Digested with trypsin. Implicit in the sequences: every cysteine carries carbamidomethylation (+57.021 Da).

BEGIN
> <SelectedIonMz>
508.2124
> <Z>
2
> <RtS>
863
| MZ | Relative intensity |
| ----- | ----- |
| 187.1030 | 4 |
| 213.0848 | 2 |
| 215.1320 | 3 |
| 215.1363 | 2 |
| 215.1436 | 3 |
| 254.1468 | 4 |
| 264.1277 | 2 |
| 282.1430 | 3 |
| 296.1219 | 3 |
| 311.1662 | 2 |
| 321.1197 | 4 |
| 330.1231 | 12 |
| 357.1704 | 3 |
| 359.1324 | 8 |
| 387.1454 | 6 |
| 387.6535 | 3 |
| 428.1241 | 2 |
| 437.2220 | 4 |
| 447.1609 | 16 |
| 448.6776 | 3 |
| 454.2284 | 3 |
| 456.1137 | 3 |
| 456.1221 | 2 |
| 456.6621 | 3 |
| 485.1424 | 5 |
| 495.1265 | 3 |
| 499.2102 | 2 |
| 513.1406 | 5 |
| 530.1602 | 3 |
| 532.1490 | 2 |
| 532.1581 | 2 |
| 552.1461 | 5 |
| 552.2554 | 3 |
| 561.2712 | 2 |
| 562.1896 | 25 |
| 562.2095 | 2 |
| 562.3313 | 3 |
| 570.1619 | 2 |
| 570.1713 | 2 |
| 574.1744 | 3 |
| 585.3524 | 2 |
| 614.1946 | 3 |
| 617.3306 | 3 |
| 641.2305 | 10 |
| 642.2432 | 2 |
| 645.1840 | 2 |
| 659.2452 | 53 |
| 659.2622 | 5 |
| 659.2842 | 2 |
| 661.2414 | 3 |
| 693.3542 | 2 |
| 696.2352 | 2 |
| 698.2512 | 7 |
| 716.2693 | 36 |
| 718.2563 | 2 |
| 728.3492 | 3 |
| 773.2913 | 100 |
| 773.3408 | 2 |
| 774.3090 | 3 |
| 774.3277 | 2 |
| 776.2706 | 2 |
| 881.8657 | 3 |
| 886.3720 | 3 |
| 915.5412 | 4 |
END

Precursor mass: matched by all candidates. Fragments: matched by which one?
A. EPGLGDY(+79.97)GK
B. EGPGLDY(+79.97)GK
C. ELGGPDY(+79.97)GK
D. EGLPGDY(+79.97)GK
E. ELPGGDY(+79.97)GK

Option C. A count of matched b and y ions gives 4 for A, 4 for B, 10 for C, 5 for D and 6 for E.

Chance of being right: 99%
Peak annotations:
y3: 447.1609
y4: 562.1896
y5: 659.2452
y5^2: 330.1231
y6: 716.2693
y7: 773.2913
y7^2: 387.1454
y8: 886.3720
b4: 357.1704
b5: 454.2284
y5-H2O: 641.2305
y5-H2O^2: 321.1197
y6-H2O: 698.2512
b3-H2O: 282.1430
a2: 215.1363
precursor-H2O^2: 499.2102
internal PD: 213.0848
internal PDY(+79.97): 456.1137
internal GPDY(+79.97): 513.1406